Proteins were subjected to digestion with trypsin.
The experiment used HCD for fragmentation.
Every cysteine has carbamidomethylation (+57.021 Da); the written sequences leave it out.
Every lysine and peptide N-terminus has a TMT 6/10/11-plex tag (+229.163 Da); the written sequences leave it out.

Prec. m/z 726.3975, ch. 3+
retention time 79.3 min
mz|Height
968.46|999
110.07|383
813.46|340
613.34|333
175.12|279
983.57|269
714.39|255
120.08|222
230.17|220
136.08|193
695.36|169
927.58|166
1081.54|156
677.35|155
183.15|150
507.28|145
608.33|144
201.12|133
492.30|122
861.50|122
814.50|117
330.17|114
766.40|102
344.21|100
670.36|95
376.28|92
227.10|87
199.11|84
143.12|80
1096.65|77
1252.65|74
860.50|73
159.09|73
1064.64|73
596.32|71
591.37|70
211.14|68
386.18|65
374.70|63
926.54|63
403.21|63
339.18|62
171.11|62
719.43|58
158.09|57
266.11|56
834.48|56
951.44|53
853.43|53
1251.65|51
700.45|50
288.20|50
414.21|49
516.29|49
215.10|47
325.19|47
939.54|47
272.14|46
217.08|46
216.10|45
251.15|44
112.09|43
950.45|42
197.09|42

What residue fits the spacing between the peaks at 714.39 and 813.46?
A difference of 99.07 is observed; it matches valine (V), residue mass 99.07.

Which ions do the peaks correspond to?
* 175.12 = y1
* 403.21 = y3
* 516.29 = y4
* 613.34 = y5
* 714.39 = y6
* 813.46 = y7
* 926.54 = y8
* 983.57 = y9
* 1096.65 = y10
* 344.21 = b1
* 507.28 = b2
* 608.33 = b3
* 695.36 = b4
* 766.40 = b5
* 853.43 = b6
* 968.46 = b7
* 1081.54 = b8
* 1251.65 = b10
* 158.09 = y1-NH3
* 272.14 = y2-NH3
* 386.18 = y3-NH3
* 596.32 = y5-NH3
* 677.35 = b4-H2O
* 950.45 = b7-H2O
* 143.12 = int. LG-CO
* 171.11 = int. LG
* 183.15 = int. PI-CO
* 199.11 = int. TP
* 201.12 = int. VT
* 211.14 = int. PI
* 325.19 = int. PIN
* 112.09 = R-NH3 immonium
* 136.08 = Y immonium
* 230.17 = whole tag
* 1252.65 = b10 M+1

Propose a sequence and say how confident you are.
NYTSASDILGIVTPINNR (confidence 0.99)

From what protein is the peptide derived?
phospholipase A2 (CG6718, Q29R25), residues 684 to 701; it is shared, with other genes numbering 1.

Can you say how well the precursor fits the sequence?
We calculate m/z 726.3970, so the error is +0.7 ppm.

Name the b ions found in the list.
b1, b2, b3, b4, b5, b6, b7, b8 and b10.